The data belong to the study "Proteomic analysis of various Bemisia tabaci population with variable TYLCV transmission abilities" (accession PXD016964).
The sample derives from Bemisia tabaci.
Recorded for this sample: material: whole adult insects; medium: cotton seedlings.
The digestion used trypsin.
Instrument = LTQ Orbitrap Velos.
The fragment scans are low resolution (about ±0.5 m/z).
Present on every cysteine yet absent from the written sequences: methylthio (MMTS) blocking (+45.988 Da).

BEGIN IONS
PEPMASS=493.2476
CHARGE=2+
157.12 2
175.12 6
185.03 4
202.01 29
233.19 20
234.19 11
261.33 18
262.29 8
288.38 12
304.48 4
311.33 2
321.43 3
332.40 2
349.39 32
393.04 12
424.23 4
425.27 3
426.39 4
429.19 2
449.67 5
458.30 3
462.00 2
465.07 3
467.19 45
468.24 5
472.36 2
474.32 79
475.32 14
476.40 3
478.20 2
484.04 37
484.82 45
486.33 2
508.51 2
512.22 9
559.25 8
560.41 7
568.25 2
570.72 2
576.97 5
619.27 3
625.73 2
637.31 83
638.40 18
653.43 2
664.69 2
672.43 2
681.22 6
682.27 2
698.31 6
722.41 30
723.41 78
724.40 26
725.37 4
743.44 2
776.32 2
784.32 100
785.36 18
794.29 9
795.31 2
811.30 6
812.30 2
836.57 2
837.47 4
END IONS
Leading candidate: SNFYWLR - 99%
Molecular formula: C48H64N12O11
Calculated mass: 984.4818 Da
Error: -1.1 ppm
Bond coverage: 5 of 6
Source protein: Mitochondrial-processing peptidase subunit beta (BEMITA_LOCUS2702, A0A9P0C9D3)
Position in protein: 470-476
Taxon: Bemisia tabaci
Observed mass: 984.481 Da
Stretches of unproven order: S1-N2
Fragment assignments: 175.12 = y_1; 288.38 = y_2; 474.32 = y_3; 637.31 = y_4; 784.32 = y_5; 393.04 = y_5 2+; 202.01 = b_2; 349.39 = b_3; 512.22 = b_4; 698.31 = b_5; 811.30 = b_6; 185.03 = b_2-NH3; 681.22 = b_5-NH3; 794.29 = b_6-NH3; 484.04 = precursor-H2O 2+; 475.32 = y_3 13C; 638.40 = y_4 13C; 682.27 = b_5-NH3 13C; 785.36 = y_5 13C; 795.31 = b_6-NH3 13C; 812.30 = b_6 13C